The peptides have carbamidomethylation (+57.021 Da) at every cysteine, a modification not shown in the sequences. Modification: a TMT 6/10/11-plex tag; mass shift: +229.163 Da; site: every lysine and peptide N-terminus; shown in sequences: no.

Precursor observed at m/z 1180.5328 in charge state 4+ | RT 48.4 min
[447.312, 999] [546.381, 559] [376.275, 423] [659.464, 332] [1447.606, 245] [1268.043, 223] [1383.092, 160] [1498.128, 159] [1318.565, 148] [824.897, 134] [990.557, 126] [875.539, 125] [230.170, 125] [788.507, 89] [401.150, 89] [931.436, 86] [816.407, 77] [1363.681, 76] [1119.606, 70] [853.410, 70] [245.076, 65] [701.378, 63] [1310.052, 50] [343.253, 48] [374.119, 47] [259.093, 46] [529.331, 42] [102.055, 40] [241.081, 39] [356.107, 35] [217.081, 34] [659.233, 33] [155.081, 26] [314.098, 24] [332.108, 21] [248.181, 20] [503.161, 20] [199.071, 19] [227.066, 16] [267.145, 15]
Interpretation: LWGDDDEEEDEEEEDNKTEETGPGM[Oxidation]DEEDSELVAK as its M+2 isotope [0.80]; LWGDDDEEEDEEEEDN[Deamidated]KTEETGPGM[Oxidation]DEEDSELVAK as its M+1 isotope [0.05]
A deamidated peptide is hard to tell from a heavier isotope of the unmodified one.
Protein: Midasin (MDN1, Q9NU22); Neutral mass: 4718.102 Da (M+2 peak)
Peak assignments for the first candidate: 376.28 (y1 +K) | 447.31 (y2 +A) | 546.38 (y3 +V) | 659.46 (y4 +L) | 788.51 (y5 +E) | 875.54 (y6 +S) | 990.56 (y7 +D) | 1119.61 (y8 +E) | 1363.68 (y10 +DE) | 343.25 (b1 +L) | 529.33 (b2 +W) | 701.38 (b4 +GD) | 816.41 (b5 +D) | 931.44 (b6 +D) | 1318.57 (b9 +EEE) | 155.08 (GP internal) | 199.07 (SE-H2O internal) | 217.08 (SE internal) | 227.07 (DE-H2O internal) | 241.08 (EE-H2O internal) | 245.08 (DE internal) | 259.09 (EE internal) | 314.10 (EDS-H2O internal) | 332.11 (EDS internal) | 356.11 (DEE-H2O internal) | 374.12 (DEE internal) | 503.16 (DEEE internal) | 102.06 (imm(E)) | 230.17 (whole tag)

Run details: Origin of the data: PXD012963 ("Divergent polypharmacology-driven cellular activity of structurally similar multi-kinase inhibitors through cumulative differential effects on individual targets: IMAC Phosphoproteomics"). The sample analysed here came from Homo sapiens. Sample details: strain: NCI-H1155; material: cells; health: lung cancer cell line; dose: 1 µM; time: 3 h; extract: IMAC phosphopeptide enrichment; tmt channels: DMSO vehicle, foretinib, cabozantinib (duplicates each). The peptides result from digestion with trypsin. Instrument: Q Exactive.